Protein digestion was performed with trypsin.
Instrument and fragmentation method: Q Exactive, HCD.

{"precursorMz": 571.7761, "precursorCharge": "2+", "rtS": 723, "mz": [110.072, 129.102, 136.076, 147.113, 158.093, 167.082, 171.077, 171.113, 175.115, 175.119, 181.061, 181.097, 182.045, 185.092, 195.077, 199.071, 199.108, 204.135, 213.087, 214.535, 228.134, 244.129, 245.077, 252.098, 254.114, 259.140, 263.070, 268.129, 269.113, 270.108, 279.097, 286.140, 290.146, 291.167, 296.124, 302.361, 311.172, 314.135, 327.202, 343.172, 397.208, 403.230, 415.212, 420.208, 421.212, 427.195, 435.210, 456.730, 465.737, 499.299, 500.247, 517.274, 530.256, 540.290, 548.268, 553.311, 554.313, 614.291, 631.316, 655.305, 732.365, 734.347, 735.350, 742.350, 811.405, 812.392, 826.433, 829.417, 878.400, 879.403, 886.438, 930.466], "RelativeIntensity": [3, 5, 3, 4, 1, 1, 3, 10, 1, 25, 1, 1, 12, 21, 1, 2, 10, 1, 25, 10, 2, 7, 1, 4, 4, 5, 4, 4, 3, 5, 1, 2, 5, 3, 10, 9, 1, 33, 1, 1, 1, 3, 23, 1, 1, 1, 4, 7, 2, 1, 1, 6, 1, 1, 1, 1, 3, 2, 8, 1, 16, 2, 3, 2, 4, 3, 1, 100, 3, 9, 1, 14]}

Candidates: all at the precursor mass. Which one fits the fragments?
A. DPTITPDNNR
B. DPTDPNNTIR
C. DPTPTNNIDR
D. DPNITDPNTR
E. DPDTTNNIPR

C

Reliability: 99%
Labelled peaks: y1 = 175.119; y2 = 290.146; y3 = 403.230; y4 = 517.274; y5 = 631.316; y6 = 732.365; y7 = 829.417; y7 2+ = 415.212; y8 = 930.466; y8 2+ = 465.737; b2 = 213.087; b3 = 314.135; y1-NH3 = 158.093; y4-NH3 = 500.247; y5-NH3 = 614.291; y7-H2O = 811.405; y7-NH3 = 812.392; y8-H2O 2+ = 456.730; b2-H2O = 195.077; b3-H2O = 296.124; a2 = 185.092; a3 = 286.140; internal PT-CO = 171.113; internal PT-H2O = 181.097; internal PT = 199.108; internal NI = 228.134; internal PTPT = 397.208; internal PTNN = 427.195; internal PTNNID = 655.305